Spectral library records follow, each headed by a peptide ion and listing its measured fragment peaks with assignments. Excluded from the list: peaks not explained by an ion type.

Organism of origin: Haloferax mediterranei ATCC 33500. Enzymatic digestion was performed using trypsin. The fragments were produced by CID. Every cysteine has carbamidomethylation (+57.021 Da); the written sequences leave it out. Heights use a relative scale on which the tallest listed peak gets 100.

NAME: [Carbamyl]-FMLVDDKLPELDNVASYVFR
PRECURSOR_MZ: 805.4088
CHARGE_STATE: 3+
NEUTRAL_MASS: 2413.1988
m/z  rel_int  Annotation
70.064  15  P immonium
72.080  16  V immonium
84.079  11  K-NH3 immonium
86.095  44  L/I immonium
104.053  18  M immonium
120.081  7  F immonium
163.087  38  a1
191.081  73  b1
199.107  6  int. PE-CO
227.101  13  int. PE
230.076  12  int. DN
244.129  9  int. DK
305.161  6  y2-NH3
322.122  100  b2
421.252  9  y3
435.206  59  b3
455.214  14  int. PELD
472.243  12  int. DDKL
534.267  16  b4
583.298  9  y10-H2O++
584.319  10  y4
671.350  32  y5
705.362  15  y12++
742.385  92  y6
764.329  6  b6
827.923  7  b14-H2O++
836.913  15  b14++
841.457  9  y7
842.460  9  y7 isotope
907.422  6  b16-NH3++
932.462  8  y16-NH3++
940.970  20  y16++
955.493  9  y8
990.505  18  y17++
1005.510  26  b8
1047.058  9  y18++
1070.523  8  y9
1231.604  9  b10
1409.699  19  y12
Confidence: 0.90

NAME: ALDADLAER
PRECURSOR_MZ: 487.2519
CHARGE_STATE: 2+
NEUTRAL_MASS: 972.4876
m/z  rel_int  Annotation
86.095  44  L/I immonium
157.133  100  a2
175.119  15  y1
185.127  71  b2
272.164  8  a3
300.154  24  b3
302.099  5  int. DAD
371.188  9  b4
375.203  7  y3
478.731  10  precursor-NH3++
603.307  10  y5
674.347  18  y6
789.375  68  y7
Confidence: 0.95

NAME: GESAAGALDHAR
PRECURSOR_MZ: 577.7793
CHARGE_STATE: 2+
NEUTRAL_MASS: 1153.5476
m/z  rel_int  Annotation
86.097  44  L/I immonium
159.074  33  a2
187.070  100  b2
256.089  30  b3-H2O
327.128  22  b4-H2O
345.139  19  b4
383.217  36  y3
398.162  33  b5-H2O
416.180  28  b5
441.236  53  y9++
475.741  16  y10-H2O++
484.752  34  y10++
498.234  31  y4
611.325  36  y5
639.312  14  b8-H2O
657.326  17  b8
682.364  26  y6
739.387  72  y7
810.425  66  y8
Confidence: 0.99

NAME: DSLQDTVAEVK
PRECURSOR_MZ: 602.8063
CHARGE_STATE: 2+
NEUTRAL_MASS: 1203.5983
m/z  rel_int  Annotation
72.080  11  V immonium
84.044  13  E-H2O immonium
86.096  100  L/I immonium
147.113  24  y1
175.070  19  a2
203.064  27  b2
242.149  18  int. LQ
246.179  19  y2
298.135  62  b3-H2O
316.147  15  b3
375.230  17  y3
444.205  10  b4
446.254  24  y4
493.253  16  y9-NH3++
501.767  36  y9++
759.350  9  b7
761.401  53  y7
889.458  40  y8
Confidence: 0.99